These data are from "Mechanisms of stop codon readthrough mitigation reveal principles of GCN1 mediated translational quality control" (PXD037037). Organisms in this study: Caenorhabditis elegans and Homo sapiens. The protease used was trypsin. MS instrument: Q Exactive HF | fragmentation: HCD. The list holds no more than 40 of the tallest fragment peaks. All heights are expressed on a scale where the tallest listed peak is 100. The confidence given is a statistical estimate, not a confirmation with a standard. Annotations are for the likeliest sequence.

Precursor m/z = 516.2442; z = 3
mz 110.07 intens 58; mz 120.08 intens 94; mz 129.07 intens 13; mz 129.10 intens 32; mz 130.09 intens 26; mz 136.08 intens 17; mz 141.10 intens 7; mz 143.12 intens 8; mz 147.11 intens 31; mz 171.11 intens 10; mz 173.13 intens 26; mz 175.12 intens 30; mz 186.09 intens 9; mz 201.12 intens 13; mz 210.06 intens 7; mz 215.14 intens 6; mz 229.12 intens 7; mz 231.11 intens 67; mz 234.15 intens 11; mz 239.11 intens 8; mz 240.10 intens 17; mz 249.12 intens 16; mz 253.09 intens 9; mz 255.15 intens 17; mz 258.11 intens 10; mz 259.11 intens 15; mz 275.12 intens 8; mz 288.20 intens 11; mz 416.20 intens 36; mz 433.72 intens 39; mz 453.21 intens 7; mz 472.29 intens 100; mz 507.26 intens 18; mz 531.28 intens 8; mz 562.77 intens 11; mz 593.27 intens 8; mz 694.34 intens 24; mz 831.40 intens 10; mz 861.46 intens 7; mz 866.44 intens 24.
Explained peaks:
mz,ion
120.08,immonium F
433.72,y7²⁺
129.10,y1-H2O
147.11,y1
130.09,y1-NH3
866.44,y7
507.26,y8²⁺
136.08,immonium Y
249.12,a2
259.11,b2-H2O
562.77,y9-NH3²⁺
234.15,y2
Best hit: EFEQFPDRYTSK
Confidence: 90%
Formula: C70H99N17O23
Theoretical neutral mass: 1545.7100 Da
Cleavages seen: 4 of 11
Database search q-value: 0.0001
Source protein: Saccharopine dehydrogenase (aass-1, U4PFH6)
Location: 289-300
Protein's organism: Caenorhabditis elegans
Measured neutral mass: 1545.711 Da
Order taken from the database: E1-Q4, P6-T10